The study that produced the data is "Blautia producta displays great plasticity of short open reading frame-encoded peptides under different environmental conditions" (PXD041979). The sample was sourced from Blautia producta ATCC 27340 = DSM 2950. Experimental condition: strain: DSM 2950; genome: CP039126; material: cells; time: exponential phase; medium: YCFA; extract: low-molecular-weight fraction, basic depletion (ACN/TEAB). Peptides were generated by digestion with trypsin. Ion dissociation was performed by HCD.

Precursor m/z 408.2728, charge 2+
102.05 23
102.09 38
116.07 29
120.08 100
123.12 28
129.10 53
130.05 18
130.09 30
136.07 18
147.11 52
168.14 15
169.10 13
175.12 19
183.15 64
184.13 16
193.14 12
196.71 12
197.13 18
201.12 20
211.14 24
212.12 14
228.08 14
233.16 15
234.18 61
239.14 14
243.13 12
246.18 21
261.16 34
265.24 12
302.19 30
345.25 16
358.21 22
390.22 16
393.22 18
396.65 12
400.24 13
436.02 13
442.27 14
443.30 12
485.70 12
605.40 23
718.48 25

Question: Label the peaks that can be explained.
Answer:
- y1+ +K, 147.11
- y2+ +V, 246.18
- y3+ +V, 345.25
- y5+ +FL, 605.40
- y6+ +L, 718.48
- b2+ +PL, 211.14
- b3+ +F, 358.21
- y1-H2O+, 129.10
- y1-NH3+, 130.09
- a2+, 183.15
- imm F, 120.08

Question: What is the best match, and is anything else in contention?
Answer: PLFLVVK, 0.99

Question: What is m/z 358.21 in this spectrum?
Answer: The peak at m/z 358.21 belongs to b3+, i.e. the first 3 residues (PLF), charge 1+.

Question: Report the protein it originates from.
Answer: Dihydropteroate synthase (GXM18_01145, A0ABX6J5X4), residues 165 to 171.